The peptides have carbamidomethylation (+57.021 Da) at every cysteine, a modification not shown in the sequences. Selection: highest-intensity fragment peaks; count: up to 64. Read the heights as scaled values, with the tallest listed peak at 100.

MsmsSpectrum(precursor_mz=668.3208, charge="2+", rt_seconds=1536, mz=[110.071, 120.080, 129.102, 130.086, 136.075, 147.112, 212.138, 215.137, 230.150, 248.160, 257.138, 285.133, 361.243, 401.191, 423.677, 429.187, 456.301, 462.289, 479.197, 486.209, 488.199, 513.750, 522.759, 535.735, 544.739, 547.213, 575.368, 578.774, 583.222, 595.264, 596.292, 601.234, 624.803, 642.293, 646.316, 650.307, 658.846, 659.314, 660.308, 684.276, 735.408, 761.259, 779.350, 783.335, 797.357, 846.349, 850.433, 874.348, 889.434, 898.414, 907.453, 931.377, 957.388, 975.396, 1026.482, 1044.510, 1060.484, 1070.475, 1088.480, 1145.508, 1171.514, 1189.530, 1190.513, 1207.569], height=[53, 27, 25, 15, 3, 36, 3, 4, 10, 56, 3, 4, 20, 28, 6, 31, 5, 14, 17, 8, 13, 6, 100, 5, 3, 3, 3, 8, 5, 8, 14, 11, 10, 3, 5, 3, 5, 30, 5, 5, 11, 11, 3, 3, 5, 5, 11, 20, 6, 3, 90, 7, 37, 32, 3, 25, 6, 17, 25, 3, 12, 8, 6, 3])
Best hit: SGFHGDCLTLTK [0.99]
Precursor error: -1.4 ppm | Share of listed intensity explained: 91% | Bonds covered: 11 of 11 | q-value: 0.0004 | Protein: Proteasome subunit beta type-1 (PSMB1, P20618) | Protein positions: 83-94 | Measured neutral mass: 1334.627 Da | Peptide ends: one end was not made by the enzyme | Order taken from the database: none
Identified fragments: 110.071 [H immonium] | 120.080 [F immonium] | 129.102 [y1-H2O] | 130.086 [y1-NH3] | 147.112 [y1] | 215.137 [internal-LT] | 230.150 [y2-H2O] | 248.160 [y2] | 257.138 [internal-FH-CO] | 285.133 [internal-FH] | 361.243 [y3] | 401.191 [a4] | 429.187 [b4] | 462.289 [y4] | 479.197 [b9-H2O++] | 486.209 [b5] | 488.199 [b9++] | 513.750 [y9-H2O++] | 522.759 [y9++] | 535.735 [b10-H2O++] | 544.739 [b10++] | 575.368 [y5] | 583.222 [b6-H2O] | 595.264 [b11++] | 596.292 [y10++] | 601.234 [b6] | 624.803 [y11++] | 659.314 [prec-H2O++] | 735.408 [y6] | 761.259 [b7] | 846.349 [a8] | 850.433 [y7] | 874.348 [b8] | 889.434 [y8-H2O] | 907.453 [y8] | 957.388 [b9-H2O] | 975.396 [b9] | 1044.510 [y9] | 1060.484 [a10] | 1070.475 [b10-H2O] | 1088.480 [b10] | 1171.514 [b11-H2O] | 1189.530 [b11]

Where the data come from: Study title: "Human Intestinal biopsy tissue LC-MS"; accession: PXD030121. Sample: Homo sapiens. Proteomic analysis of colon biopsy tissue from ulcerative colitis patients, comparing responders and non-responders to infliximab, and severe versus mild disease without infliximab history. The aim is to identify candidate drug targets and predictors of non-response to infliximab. Sample conditions: material: colon biopsy tissue; clinical group: severe ulcerative colitis; treatment: none (no infliximab history). Digestion was done with trypsin. The peptide ions were fragmented by HCD; the mass spectrometer was Orbitrap Exploris 480.